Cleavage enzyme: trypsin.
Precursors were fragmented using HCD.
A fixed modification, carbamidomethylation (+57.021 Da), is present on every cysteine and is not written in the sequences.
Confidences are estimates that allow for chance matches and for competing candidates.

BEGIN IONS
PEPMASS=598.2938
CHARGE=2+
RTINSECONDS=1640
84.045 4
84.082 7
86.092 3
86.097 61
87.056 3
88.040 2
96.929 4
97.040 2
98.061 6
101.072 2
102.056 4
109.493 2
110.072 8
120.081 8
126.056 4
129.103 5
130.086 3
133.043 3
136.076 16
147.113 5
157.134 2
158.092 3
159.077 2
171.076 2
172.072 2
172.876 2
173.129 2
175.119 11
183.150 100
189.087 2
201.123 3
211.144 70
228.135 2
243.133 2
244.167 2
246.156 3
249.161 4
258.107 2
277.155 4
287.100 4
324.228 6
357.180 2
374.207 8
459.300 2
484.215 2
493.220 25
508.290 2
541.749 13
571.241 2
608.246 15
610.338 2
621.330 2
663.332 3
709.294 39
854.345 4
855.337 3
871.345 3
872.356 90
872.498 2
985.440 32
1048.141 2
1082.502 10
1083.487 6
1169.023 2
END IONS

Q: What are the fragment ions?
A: 175.119 -> y_1, 246.156 -> y_2, 493.220 -> y_4, 608.246 -> y_5, 709.294 -> y_6, 872.356 -> y_7, 985.440 -> y_8, 1082.502 -> y_9, 541.749 -> y_9^2+, 211.144 -> b_2, 324.228 -> b_3, 158.092 -> y_1-17, 854.345 -> y_7-18, 855.337 -> y_7-17, 484.215 -> y_8-18^2+, 183.150 -> a_2, 249.161 -> IY-28 internal, 277.155 -> IY internal, 374.207 -> PIY internal, 86.097 -> immonium L/I, 88.040 -> immonium D, 133.043 -> immonium C(cam), 136.076 -> immonium Y

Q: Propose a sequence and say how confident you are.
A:
1. LPIYTDSCAR (99%)

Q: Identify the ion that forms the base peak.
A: m/z 183.150 is due to a_2, that is, the first 2 residues (LP), charge 1+, minus CO.

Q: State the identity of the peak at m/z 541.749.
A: m/z 541.749: y_9^2+, the last 9 residues (PIYTDSCAR), charge 2+.

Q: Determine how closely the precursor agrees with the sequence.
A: The theoretical m/z is 598.2924, which gives an error of +2.3 ppm.

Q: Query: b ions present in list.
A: b2 and b3.